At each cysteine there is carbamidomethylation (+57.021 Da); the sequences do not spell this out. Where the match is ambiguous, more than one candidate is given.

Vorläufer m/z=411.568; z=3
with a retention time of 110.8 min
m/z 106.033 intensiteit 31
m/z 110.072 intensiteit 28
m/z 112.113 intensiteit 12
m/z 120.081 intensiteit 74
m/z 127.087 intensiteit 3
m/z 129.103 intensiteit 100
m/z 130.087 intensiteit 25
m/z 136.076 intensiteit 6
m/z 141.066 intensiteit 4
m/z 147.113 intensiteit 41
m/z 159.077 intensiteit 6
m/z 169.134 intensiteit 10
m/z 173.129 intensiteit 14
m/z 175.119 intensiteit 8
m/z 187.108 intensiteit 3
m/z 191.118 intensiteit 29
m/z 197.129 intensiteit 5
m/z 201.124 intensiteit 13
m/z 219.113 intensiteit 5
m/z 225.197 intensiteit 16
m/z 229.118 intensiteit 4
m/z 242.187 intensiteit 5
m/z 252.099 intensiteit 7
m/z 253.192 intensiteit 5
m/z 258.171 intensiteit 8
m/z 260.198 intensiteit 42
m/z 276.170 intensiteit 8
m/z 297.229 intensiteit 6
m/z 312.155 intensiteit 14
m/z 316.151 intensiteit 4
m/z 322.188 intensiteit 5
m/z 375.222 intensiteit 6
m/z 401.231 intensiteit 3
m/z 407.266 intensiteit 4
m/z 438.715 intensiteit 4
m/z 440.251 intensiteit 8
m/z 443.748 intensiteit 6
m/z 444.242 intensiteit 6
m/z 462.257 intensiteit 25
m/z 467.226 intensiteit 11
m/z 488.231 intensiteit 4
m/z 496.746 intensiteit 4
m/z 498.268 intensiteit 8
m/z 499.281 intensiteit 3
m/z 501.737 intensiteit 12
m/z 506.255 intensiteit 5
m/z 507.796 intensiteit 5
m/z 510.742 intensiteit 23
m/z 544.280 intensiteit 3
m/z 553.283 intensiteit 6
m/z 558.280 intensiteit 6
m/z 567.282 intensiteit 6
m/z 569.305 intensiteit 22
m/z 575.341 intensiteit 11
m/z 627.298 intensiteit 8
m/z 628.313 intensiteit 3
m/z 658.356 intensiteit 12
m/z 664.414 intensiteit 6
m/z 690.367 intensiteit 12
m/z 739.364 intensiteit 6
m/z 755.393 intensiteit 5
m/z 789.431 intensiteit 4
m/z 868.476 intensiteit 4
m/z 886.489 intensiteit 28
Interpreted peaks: y1 at 147.113, y2 at 260.198, y3 at 375.222, y4 at 462.257, y5 at 575.341, y6 at 690.367, y7 at 789.431, y8 at 886.489, y8^2 at 443.748, y9^2 at 507.796, b2 at 219.113, b6 at 658.356, y1-18 at 129.103, y1-17 at 130.087, y2-18 at 242.187, y4-18 at 444.242, y8-18 at 868.476, y9-17^2 at 499.281, a2 at 191.118, internal PV-28 at 169.134, internal LS-28 at 173.129, internal PV at 197.129, internal LS at 201.124, internal DL at 229.118, internal FK at 276.170, internal PVD at 312.155, internal DLS at 316.151, internal KPVD at 440.251, internal PVDLSD at 627.298, imm(F) at 120.081
Proposed sequence: AFKPVDLSDLK, probability 99%
Molecular formula: C57H93N13O17
Backbone bonds with an ion: 9 of 10
Source protein: Mapk-regulated corepressor-interacting protein 1 (MCRIP1, Q5ZIU1)
Protein positions: 76-86
Protein's organism: Gallus gallus
Precursor neutral mass: 1231.682 Da

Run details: Sample conditions: organism: Gallus gallus; fraction: high-pH fraction 7. Proteolytic enzyme: trypsin. Instrument used: Q Exactive. Fragmentation used: HCD.